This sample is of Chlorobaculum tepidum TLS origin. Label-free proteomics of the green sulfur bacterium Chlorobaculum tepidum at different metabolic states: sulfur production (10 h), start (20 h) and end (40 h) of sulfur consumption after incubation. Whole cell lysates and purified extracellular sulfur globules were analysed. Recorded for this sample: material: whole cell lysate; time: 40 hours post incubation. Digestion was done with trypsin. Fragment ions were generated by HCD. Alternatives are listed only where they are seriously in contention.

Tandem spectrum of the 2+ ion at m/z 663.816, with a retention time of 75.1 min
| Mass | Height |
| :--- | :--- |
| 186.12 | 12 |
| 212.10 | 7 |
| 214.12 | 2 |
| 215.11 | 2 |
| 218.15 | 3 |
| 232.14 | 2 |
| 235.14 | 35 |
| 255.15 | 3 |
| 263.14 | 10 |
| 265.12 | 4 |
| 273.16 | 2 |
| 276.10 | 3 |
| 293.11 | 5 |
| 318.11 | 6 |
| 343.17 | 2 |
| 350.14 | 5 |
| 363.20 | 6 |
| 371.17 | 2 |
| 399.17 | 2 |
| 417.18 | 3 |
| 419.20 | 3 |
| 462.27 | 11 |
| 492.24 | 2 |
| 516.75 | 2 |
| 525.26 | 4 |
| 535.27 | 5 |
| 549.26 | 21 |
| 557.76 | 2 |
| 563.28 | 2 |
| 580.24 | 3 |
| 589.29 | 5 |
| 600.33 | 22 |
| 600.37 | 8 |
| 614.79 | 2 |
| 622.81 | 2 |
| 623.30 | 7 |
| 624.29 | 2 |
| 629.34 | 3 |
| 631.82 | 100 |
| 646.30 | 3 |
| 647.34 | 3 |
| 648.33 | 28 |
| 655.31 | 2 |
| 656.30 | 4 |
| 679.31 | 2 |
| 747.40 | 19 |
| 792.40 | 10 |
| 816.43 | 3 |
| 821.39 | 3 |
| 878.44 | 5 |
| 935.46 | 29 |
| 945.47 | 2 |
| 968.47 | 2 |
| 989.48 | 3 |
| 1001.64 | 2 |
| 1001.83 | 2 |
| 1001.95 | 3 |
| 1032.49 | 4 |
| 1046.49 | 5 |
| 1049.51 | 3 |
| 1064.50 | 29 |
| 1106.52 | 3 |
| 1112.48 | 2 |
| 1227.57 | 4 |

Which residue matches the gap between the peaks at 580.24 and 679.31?
Taking the difference yields 99.07, in agreement with valine (V), residue mass 99.07.

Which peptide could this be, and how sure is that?
* VYEGMVVGESTR (prob. 90%)

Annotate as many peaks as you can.
a2 235.14, b2 263.14, internal YE-CO 265.12, internal YE 293.11, internal EGM 318.11, internal YEG 350.14, y3 363.20, internal EGMV 417.18, y4 492.24, y5 549.26, b5 580.24, y6 648.33, prec-NH3++ 655.31, b6 679.31, y7 747.40, y8 878.44, y9 935.46, y10-H2O 1046.49, y10 1064.50, y11 1227.57

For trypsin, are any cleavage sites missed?
No.

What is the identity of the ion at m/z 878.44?
m/z 878.44 is identified as y8, representing the last 8 residues (MVVGESTR), charge 1+.

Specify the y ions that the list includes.
y3, y4, y5, y6, y7, y8, y9, y10 and y11.

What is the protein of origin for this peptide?
Large ribosomal subunit assembly factor BipA (typA, Q8KCJ5), residues 519 to 530.